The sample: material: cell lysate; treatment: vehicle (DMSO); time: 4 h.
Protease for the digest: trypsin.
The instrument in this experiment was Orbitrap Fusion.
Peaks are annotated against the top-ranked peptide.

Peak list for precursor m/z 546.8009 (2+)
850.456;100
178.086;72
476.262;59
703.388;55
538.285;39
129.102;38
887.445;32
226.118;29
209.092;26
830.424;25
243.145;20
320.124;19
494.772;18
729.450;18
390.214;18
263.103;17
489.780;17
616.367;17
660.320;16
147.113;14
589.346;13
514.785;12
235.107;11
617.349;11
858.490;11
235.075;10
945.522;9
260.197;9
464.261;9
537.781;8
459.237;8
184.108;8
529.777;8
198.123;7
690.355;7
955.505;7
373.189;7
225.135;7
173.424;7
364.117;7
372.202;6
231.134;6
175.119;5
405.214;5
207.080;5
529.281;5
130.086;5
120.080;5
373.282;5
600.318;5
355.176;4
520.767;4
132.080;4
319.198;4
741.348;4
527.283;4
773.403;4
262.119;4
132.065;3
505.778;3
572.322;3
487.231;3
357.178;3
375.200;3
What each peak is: 175.119 (y1), 476.262 (y4), 589.346 (y5), 703.388 (y6), 850.456 (y7), 489.780 (y8^2+), 243.145 (b2), 390.214 (b3), 459.237 (y4-NH3), 572.322 (y5-NH3), 225.135 (b2-H2O), 226.118 (b2-NH3), 372.202 (b3-H2O), 373.189 (b3-NH3), 487.231 (b4-NH3), 600.318 (b5-NH3), 538.285 (parent-NH3^2+), 262.119 (int. FN), 375.200 (int. FNI), 120.080 (Imm-F)
ID: NKFNIPGFR [firm]
Elemental formula: C51H77N15O12; Cleavages seen: 6 of 8; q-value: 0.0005